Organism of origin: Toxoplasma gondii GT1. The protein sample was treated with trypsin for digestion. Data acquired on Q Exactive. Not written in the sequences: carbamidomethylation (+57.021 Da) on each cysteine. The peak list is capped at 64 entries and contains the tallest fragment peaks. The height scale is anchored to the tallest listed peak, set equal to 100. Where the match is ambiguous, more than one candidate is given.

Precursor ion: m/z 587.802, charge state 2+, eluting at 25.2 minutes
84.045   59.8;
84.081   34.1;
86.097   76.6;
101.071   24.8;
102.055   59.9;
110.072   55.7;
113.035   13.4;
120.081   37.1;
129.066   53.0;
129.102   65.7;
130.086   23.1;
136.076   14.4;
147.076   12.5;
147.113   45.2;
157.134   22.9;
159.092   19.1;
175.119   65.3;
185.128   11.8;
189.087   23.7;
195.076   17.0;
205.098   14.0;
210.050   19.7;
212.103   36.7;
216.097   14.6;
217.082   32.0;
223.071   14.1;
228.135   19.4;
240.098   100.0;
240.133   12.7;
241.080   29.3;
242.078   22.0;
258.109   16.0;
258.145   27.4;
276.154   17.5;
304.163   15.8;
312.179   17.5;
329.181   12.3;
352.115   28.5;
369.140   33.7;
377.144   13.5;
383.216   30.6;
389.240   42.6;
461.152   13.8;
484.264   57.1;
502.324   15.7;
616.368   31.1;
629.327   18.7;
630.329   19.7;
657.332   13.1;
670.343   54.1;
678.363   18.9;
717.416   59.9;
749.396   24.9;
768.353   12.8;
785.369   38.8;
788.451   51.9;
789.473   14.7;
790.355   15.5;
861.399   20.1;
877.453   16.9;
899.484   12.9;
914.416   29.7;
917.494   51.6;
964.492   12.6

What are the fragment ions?
b2-H2O: 240.10
imm. L/I: 86.10
y1-H2O: 129.10
y6: 717.42
a1: 102.06
imm. E-H2O: 84.05
y7: 788.45
y8: 917.49
y1: 147.11
y3: 389.24
imm. K-NH3: 84.08
b3-H2O: 369.14
y5: 616.37
b2-NH3: 241.08
y2-H2O: 258.15
imm. Q: 101.07
y1-NH3: 130.09
y2: 276.15
b2: 258.11
y4: 502.32
y8-H2O: 899.48
b7-H2O: 768.35
internal TNI: 329.18

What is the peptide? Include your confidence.
EQEATNILEK [0.99]

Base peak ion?
m/z: 240.098 | Ion: b2-H2O | Description: the first 2 residues (EQ), charge 1+ after loss of water